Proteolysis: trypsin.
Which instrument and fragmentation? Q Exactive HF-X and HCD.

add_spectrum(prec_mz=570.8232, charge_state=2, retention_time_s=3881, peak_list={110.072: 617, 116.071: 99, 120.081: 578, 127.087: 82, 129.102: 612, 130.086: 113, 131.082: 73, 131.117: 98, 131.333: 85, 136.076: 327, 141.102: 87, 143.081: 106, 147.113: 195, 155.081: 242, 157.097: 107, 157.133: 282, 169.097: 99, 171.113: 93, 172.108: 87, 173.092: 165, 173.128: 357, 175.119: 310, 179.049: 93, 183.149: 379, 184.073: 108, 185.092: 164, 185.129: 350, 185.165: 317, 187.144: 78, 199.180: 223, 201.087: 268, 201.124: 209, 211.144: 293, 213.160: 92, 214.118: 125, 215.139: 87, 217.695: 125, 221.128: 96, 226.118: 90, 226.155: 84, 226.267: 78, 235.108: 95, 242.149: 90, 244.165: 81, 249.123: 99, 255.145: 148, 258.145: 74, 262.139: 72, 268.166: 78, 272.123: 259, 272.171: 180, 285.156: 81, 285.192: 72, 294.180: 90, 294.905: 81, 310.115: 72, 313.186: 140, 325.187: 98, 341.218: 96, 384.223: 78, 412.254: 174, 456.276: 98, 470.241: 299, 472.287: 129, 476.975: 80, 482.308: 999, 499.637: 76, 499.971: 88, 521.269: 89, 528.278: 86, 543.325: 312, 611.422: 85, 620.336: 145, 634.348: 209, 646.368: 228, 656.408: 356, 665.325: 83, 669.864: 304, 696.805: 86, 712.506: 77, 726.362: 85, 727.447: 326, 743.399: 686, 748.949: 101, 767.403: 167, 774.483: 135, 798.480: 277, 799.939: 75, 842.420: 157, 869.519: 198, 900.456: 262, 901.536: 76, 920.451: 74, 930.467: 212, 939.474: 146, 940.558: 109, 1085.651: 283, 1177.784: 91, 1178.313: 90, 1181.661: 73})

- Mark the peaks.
  173.092 -> a2+, 175.119 -> y1+, 201.087 -> b2+, 255.145 -> y2-NH3+, 272.123 -> b3+, 272.171 -> y2+, 472.287 -> y4+, 543.325 -> y5+, 656.408 -> y6+, 727.447 -> y7+, 798.480 -> y8+, 869.519 -> y9+, 940.558 -> y10+

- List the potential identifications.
  * AEAAAALASLPR | very high